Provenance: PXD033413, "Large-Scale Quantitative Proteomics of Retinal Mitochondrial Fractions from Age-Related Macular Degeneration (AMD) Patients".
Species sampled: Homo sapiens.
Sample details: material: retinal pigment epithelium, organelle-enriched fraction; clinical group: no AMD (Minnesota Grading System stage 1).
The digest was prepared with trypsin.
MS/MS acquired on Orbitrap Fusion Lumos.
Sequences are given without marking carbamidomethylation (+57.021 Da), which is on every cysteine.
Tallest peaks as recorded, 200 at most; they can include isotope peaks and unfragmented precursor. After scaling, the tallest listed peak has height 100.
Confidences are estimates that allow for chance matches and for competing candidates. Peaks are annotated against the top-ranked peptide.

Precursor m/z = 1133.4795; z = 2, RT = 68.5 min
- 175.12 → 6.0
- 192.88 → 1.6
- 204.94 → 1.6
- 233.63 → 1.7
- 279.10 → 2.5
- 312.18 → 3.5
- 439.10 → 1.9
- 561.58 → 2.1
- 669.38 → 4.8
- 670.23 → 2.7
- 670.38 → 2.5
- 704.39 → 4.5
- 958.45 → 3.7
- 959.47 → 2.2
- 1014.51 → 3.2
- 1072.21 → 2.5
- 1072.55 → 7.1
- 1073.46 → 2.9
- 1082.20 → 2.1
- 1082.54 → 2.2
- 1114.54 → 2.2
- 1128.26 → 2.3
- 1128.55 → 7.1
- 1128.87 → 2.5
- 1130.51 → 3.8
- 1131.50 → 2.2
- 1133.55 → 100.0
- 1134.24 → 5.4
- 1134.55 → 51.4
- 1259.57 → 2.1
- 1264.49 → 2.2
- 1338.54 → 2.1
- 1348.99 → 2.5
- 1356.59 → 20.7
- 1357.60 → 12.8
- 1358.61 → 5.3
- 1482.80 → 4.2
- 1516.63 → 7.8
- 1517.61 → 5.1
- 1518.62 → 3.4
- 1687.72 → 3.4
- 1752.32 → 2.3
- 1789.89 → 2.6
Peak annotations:
175.12: y1
279.10: b2
312.18: y2
669.38: y5
670.38: y5 13C
958.45: y7
1073.46: y8
1130.51: y9
1131.50: y9 13C
1259.57: y10
1356.59: y11
1357.60: y11 13C
1358.61: y11 13C2
1516.63: y12
Ranking:
1. YDEATGLCPEGDECPFLHR | almost certain, 99%
Elemental formula: C96H140N26O34S2; Theoretical neutral mass: 2264.9467 Da; Intensity explained: 26%; Bonds covered: 10 of 18; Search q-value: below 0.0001; Species: Homo sapiens